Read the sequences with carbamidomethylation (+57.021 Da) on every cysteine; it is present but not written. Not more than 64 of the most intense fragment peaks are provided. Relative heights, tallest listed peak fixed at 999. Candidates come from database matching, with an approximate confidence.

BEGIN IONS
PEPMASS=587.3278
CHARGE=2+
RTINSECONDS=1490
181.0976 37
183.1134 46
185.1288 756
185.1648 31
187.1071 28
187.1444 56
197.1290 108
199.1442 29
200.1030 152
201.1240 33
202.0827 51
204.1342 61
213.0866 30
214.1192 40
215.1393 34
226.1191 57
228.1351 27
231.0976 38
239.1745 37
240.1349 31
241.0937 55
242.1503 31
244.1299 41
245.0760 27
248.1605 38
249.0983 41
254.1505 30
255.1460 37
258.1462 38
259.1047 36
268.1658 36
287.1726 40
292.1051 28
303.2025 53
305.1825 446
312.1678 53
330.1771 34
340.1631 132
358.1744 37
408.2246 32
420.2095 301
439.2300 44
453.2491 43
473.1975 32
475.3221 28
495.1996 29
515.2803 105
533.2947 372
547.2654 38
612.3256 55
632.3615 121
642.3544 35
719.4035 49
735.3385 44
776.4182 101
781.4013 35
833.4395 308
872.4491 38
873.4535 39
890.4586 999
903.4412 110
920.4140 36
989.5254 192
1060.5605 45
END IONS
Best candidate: LAVGGGSVLDGTK
Est. probability: 99%
Modifications: none; Precursor mass error: +0.8 ppm; Share of listed intensity explained: 68%; Bond coverage: 10 of 12; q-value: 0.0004; Measured neutral mass: 1172.641 Da
Peak assignments:
y10	890.4586
b2	185.1288
y3	305.1825
y5	533.2947
y9	833.4395
y4	420.2095
y11	989.5254
y6	632.3615
y5-H2O	515.2803
y8	776.4182
internal GSV-H2O	226.1191
internal GGS	202.0827
y12	1060.5605
internal GSV	244.1299
internal VGG	214.1192
y3-H2O	287.1726
y10-H2O M+1	873.4535
y2	248.1605
y10-H2O	872.4491
internal GGGS	259.1047
internal SV	187.1071
internal AVG	228.1351

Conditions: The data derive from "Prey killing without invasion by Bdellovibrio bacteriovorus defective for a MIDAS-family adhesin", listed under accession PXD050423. Experimental condition: organism: Escherichia coli prey with Bdellovibrio bacteriovorus predator; strain: B. bacteriovorus HD100 Δbd0875 on E. coli S17-1; material: empty bdelloplasts enriched by Percoll gradient; genotype: predator deletion of bd0875 (MIDAS adhesin). The proteins were cleaved with trypsin. Spectra were recorded on Q Exactive using HCD fragmentation.